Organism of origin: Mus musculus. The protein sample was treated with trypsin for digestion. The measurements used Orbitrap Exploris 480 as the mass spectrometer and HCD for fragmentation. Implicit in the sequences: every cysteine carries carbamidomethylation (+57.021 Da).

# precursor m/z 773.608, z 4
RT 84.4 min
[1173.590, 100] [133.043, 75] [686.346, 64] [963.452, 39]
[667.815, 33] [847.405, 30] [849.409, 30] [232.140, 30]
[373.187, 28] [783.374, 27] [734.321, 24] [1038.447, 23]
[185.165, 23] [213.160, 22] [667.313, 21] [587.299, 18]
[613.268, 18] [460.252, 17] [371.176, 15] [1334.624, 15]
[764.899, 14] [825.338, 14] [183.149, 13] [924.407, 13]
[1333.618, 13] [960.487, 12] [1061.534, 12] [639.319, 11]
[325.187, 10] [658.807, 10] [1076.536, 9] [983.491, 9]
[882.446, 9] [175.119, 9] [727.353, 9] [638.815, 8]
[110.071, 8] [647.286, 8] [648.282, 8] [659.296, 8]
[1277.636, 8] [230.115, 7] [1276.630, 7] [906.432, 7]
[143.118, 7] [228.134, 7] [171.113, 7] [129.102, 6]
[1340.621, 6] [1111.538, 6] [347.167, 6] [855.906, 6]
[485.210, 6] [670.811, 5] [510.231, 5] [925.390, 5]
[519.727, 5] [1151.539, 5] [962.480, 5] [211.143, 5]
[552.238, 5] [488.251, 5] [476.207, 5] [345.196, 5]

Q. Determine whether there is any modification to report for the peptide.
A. Yes, specifically deamidation on N27.

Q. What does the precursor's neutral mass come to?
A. 3090.403 Da, which is the difference m/z − 1.00728 multiplied by 4.

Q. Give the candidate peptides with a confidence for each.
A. AVDEHASDVNLETGAELNDQTVGIHEN(+0.98)GR
Estimated probability: 0.99

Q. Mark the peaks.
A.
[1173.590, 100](none) [133.043, 75](none) [686.346, 64](none) [963.452, 39](none)
[667.815, 33](none) [847.405, 30](y24³⁺) [849.409, 30](none) [232.140, 30](y2)
[373.187, 28](none) [783.374, 27](y7) [734.321, 24](none) [1038.447, 23](b10)
[185.165, 23](none) [213.160, 22](none) [667.313, 21](none) [587.299, 18](none)
[613.268, 18](y5) [460.252, 17](none) [371.176, 15](none) [1334.624, 15](none)
[764.899, 14](none) [825.338, 14](b8) [183.149, 13](none) [924.407, 13](b9)
[1333.618, 13](none) [960.487, 12](none) [1061.534, 12](none) [639.319, 11](none)
[325.187, 10](none) [658.807, 10](none) [1076.536, 9](none) [983.491, 9](y9)
[882.446, 9](y8) [175.119, 9](y1) [727.353, 9](y13²⁺) [638.815, 8](none)
[110.071, 8](imm H) [647.286, 8](none) [648.282, 8](none) [659.296, 8](none)
[1277.636, 8](none) [230.115, 7](int(TGA)) [1276.630, 7](none) [906.432, 7](y17²⁺)
[143.118, 7](a2) [228.134, 7](none) [171.113, 7](b2) [129.102, 6](none)
[1340.621, 6](y12) [1111.538, 6](y10) [347.167, 6](y3) [855.906, 6](y16²⁺)
[485.210, 6](none) [670.811, 5](y12²⁺) [510.231, 5](none) [925.390, 5](none)
[519.727, 5](b10²⁺) [1151.539, 5](b11) [962.480, 5](none) [211.143, 5](none)
[552.238, 5](b5) [488.251, 5](none) [476.207, 5](y4) [345.196, 5](none)

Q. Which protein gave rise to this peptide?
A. STE20-like serine/threonine-protein kinase (Slk, O54988), residues 393 to 421.